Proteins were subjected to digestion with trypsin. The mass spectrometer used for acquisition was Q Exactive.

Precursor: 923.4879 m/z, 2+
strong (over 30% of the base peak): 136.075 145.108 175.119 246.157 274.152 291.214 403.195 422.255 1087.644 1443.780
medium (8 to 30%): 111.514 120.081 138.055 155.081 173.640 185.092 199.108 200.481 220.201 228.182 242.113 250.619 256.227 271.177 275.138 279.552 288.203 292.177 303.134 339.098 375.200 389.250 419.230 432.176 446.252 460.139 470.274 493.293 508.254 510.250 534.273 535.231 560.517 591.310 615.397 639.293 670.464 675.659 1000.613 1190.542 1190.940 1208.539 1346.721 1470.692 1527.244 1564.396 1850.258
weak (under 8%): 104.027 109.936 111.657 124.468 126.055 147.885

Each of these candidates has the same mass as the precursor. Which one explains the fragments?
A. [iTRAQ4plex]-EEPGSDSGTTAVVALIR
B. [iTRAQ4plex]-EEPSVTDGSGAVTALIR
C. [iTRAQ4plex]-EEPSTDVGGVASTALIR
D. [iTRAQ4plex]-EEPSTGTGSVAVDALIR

(A)
Matched b and y ions: 9 for A, 6 for B, 6 for C and 6 for D.

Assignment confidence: 99%
Fragment assignments: y1+ at 175.12, y2+ at 288.20, y6+ at 670.46, y10+ at 1000.61, y11+ at 1087.64, y14+ at 1346.72, y15+ at 1443.78, b1+ at 274.15, b2+ at 403.20, y2-NH3+ at 271.18, a1+ at 246.16, a2+ at 375.20, int. PGS at 242.11, tag ion at 145.11